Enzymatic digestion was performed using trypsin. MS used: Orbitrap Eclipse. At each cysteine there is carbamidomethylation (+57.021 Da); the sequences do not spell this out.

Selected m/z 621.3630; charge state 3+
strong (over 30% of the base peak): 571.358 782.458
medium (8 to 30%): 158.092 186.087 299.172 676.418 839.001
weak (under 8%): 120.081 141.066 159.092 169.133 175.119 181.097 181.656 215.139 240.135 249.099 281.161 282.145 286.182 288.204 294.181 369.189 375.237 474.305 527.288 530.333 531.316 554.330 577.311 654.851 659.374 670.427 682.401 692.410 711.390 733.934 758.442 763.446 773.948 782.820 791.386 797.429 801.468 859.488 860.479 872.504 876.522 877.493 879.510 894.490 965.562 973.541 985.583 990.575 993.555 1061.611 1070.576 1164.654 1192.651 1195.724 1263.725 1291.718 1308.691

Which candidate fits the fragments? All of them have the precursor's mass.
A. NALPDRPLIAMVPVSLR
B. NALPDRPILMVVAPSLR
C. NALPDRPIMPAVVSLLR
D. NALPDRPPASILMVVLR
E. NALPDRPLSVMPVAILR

A fits best. Matching b and y ions: 23 for A, 14 for B, 11 for C, 9 for D and 11 for E.

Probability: 99%
Fragment assignments: a2 158.092 | y1 175.119 | b2 186.087 | b3-H2O 281.161 | b3-NH3 282.145 | y5(2+) 286.182 | y2 288.204 | b3 299.172 | int. PDR 369.189 | y3 375.237 | y4 474.305 | b10(2+) 531.316 | y5-NH3 554.330 | y5 571.358 | y6 670.427 | y12(2+) 676.418 | int. PDRPLI 692.410 | y13(2+) 733.934 | y14-NH3(2+) 773.948 | y14(2+) 782.458 | y7 801.468 | y15(2+) 839.001 | b8-H2O 859.488 | y8 872.504 | b8 877.493 | b9-NH3 973.541 | y9 985.583 | b9 990.575 | b10 1061.611 | a11 1164.654 | b11 1192.651 | y11 1195.724 | a12 1263.725 | b12 1291.718
Probably co-isolated: QHPELWPNTVEEILR (3+), giving y4 530.333 | y5 659.374 | y6 758.442 | b6 791.386